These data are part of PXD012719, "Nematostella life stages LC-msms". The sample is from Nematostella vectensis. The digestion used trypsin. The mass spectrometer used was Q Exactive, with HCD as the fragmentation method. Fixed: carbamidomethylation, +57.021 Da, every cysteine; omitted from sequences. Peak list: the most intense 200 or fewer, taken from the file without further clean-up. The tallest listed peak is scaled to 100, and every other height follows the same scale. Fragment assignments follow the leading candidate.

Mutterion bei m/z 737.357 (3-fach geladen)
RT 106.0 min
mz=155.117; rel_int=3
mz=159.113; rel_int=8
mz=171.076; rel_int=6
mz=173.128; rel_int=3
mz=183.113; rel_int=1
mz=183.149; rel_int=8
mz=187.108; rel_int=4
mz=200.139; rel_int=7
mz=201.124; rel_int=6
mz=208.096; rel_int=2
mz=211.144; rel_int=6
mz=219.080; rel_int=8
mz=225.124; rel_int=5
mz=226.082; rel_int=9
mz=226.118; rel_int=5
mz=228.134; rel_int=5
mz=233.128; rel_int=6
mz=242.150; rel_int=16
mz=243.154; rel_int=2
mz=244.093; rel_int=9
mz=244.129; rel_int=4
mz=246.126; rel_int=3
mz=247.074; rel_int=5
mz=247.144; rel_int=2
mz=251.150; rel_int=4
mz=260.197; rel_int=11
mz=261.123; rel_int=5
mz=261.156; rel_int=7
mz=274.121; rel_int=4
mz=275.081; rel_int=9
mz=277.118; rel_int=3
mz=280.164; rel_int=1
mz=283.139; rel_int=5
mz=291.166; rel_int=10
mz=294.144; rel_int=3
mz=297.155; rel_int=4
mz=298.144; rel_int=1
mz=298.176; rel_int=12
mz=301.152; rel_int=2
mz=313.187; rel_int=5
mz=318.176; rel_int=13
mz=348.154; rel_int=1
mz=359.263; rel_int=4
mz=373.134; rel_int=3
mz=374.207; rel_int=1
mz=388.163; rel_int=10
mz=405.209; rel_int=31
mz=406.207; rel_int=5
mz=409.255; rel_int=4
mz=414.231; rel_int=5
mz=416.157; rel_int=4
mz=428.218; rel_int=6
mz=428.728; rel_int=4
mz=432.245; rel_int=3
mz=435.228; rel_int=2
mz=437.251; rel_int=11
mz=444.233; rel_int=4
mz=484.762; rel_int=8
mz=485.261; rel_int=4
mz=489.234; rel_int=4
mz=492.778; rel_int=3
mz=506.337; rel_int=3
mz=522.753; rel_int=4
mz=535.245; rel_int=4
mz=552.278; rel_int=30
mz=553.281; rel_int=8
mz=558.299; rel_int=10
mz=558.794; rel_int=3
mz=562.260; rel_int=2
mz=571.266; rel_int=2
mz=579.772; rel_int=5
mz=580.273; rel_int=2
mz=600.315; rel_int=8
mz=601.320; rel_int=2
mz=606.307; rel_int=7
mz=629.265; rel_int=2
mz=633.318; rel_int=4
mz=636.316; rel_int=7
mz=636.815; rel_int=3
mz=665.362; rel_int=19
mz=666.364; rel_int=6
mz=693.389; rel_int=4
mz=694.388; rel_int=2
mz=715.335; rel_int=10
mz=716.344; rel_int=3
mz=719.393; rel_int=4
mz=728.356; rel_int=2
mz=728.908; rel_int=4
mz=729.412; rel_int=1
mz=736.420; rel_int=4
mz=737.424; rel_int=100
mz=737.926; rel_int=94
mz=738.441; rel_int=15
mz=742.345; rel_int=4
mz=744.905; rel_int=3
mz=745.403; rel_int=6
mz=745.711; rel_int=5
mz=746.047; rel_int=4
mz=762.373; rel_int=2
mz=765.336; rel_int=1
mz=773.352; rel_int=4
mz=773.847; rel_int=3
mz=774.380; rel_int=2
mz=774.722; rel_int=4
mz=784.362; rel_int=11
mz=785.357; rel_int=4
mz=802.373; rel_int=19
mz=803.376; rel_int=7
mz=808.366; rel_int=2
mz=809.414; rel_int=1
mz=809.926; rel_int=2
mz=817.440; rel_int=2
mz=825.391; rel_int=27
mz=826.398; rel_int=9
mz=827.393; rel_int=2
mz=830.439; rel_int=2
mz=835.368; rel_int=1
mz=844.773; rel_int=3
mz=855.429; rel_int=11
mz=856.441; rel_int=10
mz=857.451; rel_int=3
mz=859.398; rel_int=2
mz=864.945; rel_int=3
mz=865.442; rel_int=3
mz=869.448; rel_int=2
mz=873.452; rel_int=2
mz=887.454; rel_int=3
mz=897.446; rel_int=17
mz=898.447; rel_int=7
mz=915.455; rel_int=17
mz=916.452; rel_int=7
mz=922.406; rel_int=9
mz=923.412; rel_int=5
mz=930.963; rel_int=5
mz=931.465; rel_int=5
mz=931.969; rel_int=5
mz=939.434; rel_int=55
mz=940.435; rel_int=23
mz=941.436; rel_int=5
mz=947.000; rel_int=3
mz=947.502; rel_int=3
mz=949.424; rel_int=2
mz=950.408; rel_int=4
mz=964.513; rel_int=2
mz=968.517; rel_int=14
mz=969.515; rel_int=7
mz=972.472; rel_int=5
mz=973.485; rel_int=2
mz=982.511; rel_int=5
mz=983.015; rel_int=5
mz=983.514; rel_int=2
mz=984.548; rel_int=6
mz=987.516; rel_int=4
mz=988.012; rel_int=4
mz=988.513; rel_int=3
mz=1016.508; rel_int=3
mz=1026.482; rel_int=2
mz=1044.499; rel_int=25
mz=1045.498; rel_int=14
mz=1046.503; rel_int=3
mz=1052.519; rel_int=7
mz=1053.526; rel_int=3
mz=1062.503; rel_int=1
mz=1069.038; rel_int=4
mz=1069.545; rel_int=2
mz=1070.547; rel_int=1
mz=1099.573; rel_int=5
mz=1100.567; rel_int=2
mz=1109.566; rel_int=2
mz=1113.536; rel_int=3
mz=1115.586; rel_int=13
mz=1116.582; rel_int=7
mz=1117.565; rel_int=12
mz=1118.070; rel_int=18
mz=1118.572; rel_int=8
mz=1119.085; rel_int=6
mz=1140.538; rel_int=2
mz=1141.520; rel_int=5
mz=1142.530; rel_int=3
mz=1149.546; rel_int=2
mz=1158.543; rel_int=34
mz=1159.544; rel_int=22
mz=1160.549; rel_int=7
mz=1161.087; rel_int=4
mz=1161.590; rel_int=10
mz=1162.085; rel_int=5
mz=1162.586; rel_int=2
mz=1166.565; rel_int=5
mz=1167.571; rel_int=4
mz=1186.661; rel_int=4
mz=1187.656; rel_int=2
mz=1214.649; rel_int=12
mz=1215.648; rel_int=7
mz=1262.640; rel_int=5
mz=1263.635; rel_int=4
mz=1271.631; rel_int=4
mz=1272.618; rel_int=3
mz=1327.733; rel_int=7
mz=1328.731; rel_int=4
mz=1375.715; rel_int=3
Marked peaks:
261.156 → y2+ +NK
318.176 → y3+ +G
405.209 → y4+ +S
552.278 → y5+ +F
665.362 → y6+ +L
825.391 → y7+ +C
939.434 → y8+ +N
1052.519 → y9+ +I
1166.565 → y10+ +N
187.108 → b2+ +SV
437.251 → b4+ +LH
600.315 → b5+ +Y
715.335 → b6+ +D
802.373 → b7+ +S
915.455 → b8+ +L
1044.499 → b9+ +E
522.753 → b9++
1158.543 → b10+ +N
579.772 → b10++
1271.631 → b11+ +I
636.316 → b11++
773.352 → b13++ +NC
244.129 → y2-NH3+
301.152 → y3-NH3+
535.245 → y5-NH3+
808.366 → y7-NH3+
922.406 → y8-NH3+
1149.546 → y10-NH3+
784.362 → b7-H2O+
897.446 → b8-H2O+
1026.482 → b9-H2O+
1140.538 → b10-H2O+
1141.520 → b10-NH3+
571.266 → b10-NH3++
159.113 → a2+
409.255 → a4+
774.380 → a7+
1016.508 → a9+
173.128 → internal SL-CO
183.113 → internal SL-H2O
200.139 → internal NI-CO
201.124 → internal SL
226.082 → internal EN-H2O
228.134 → internal NI
244.093 → internal EN
246.126 → internal CL-CO
251.150 → internal LH
274.121 → internal CL
275.081 → internal NC
388.163 → internal INC
416.157 → internal HYD
553.281 → y5+ isotope
580.273 → b10++ isotope
601.320 → b5+ isotope
636.815 → b11++ isotope
666.364 → y6+ isotope
716.344 → b6+ isotope
773.847 → b13++ isotope
803.376 → b7+ isotope
826.398 → y7+ isotope
898.447 → b8-H2O+ isotope
916.452 → b8+ isotope
923.412 → y8-NH3+ isotope
940.435 → y8+ isotope
941.436 → y8+ 2nd isotope
1045.498 → b9+ isotope
1046.503 → b9+ 2nd isotope
1053.526 → y9+ isotope
1142.530 → b10-NH3+ isotope
1159.544 → b10+ isotope
1160.549 → b10+ 2nd isotope
1167.571 → y10+ isotope
Peptide call: SVLHYDSLENINCLFSGNK
Chance of being right: 99%
Calculated mass: 2209.0474 Da | Explained intensity: 45% | Bond coverage: 15 of 18 | Protein match: JmjC domain-containing protein (NEMVEDRAFT_v1g245101, A7SGD8) | Location: 166-184 | Taxon: Nematostella vectensis | Order not fixed by the main ion series: S1-V2, L3-H4, N18-K19